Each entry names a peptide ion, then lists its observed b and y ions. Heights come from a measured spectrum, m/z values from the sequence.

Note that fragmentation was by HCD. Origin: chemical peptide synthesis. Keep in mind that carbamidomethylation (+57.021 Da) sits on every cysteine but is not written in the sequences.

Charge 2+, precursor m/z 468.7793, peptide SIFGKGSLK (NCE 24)
147.113	110	y1
201.123	509	b2
260.197	10	y2
348.192	50	b3
368.721	999	y7++
404.250	60	y4
425.263	100	y8++
532.345	30	y5
589.367	240	y6
677.362	10	b7
736.435	849	y7
790.446	40	b8

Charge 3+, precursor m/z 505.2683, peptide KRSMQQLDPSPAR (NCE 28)
175.119	40	y1
264.150	240	y5++
316.171	20	b5++
321.664	40	y6++
343.209	70	y3
380.200	110	b6++
430.241	50	y4
436.742	190	b7++
442.235	10	y8++
494.256	869	b8++
503.276	20	b4
527.294	999	y5
586.298	30	b10++
615.301	10	y11++
631.334	40	b5
642.321	240	y6
670.343	20	b12++
693.351	30	y12++
755.405	80	y7
759.393	50	b6
872.477	20	b7
883.463	10	y8
987.504	70	b8

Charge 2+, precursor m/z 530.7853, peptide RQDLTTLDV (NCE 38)
118.086	519	y1
233.113	729	y2
285.167	90	b2
307.666	30	b5++
346.197	20	y3
400.194	999	b3
513.278	410	b4
614.326	360	b5
715.373	939	b6
828.457	230	b7
943.484	609	b8

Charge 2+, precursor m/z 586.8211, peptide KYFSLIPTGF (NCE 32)
166.086	859	y1
223.108	370	y2
324.155	170	y3
421.208	999	y4
439.234	100	b3
526.266	40	b4
534.292	90	y5
639.350	310	b5
752.434	759	b6
950.535	70	b8
1007.556	90	b9

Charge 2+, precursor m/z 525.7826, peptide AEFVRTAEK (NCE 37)
147.113	483	y1
201.087	687	b2
276.155	107	y2
347.193	43	y3
348.155	140	b3
352.208	21	y6++
352.690	21	b6++
425.743	365	y7++
447.224	11	b4
448.240	75	y4
490.264	215	y8++
603.325	107	b5
604.341	279	y5
703.410	419	y6
704.373	430	b6
775.410	183	b7
850.478	999	y7
904.452	376	b8
979.521	129	y8

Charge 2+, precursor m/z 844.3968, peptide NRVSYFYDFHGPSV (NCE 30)
205.118	80	y2
271.151	70	b2
302.171	360	y3
359.193	380	y4
370.220	30	b3
457.252	40	b4
496.251	330	y5
523.241	20	b8++
620.315	80	b5
643.320	320	y6
665.304	460	b10++
693.815	589	b11++
742.341	110	b12++
758.347	60	y7
767.383	140	b6
785.857	160	b13++
921.410	50	y8
930.447	90	b7
1045.474	999	b8
1068.479	50	y9
1192.542	609	b9
1231.542	20	y10
1318.574	50	y11
1329.601	460	b10
1386.623	210	b11
1417.642	40	y12

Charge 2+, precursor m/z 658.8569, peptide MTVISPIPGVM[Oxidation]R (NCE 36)
175.119	182	y1
233.095	636	b2
332.164	454	b3
445.248	68	b4
478.244	45	y4
532.280	45	b5
575.297	863	y5
688.381	68	y6
785.434	999	y7
872.466	863	y8
985.550	340	y9
1084.618	68	y10